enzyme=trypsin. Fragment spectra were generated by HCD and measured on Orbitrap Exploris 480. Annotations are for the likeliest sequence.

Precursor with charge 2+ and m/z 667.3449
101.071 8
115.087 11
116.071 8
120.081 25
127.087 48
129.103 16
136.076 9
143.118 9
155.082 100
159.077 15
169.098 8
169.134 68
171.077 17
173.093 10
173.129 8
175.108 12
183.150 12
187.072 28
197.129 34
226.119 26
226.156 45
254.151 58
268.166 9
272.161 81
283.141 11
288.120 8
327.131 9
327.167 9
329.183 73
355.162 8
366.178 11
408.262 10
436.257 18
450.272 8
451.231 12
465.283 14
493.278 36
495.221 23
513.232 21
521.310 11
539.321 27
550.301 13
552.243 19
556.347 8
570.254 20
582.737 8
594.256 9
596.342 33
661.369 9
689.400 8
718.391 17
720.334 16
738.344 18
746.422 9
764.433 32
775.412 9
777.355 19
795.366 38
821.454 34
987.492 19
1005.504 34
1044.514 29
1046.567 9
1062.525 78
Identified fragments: 175.108 y2 +VG, 272.161 y3 +P, 329.183 y4 +G, 539.321 y6 +PI, 596.342 y7 +G, 764.433 y9 +PA, 821.454 y10 +G, 1046.567 y13 +GPA, 187.072 b2 +GE, 288.120 b3 +T, 513.232 b6 +GPA, 570.254 b7 +G, 738.344 b9 +PA, 795.366 b10 +G, 1005.504 b12 +PI, 1062.525 b13 +G, 254.151 y3-H2O, 327.131 b4-H2O, 495.221 b6-H2O, 552.243 b7-H2O, 720.334 b9-H2O, 777.355 b10-H2O, 987.492 b12-H2O, 1044.514 b13-H2O, 159.077 a2, 127.087 GP-CO internal, 155.082 GP internal, 169.098 PA internal, 169.134 PV-CO internal, 197.129 PV internal, 226.119 GPA internal, 268.166 GPI internal, 283.141 GPAG internal, 327.167 TGPA internal, 436.257 PAGPI internal, 451.231 PAGPAG internal, 493.278 PAGPIG internal
Peptide: GETGPAGPAGPIGPVG
P(correct): 99%
Other candidates: none
Backbone bonds with an ion: 9 of 15
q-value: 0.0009
Neutral mass: 1332.675 Da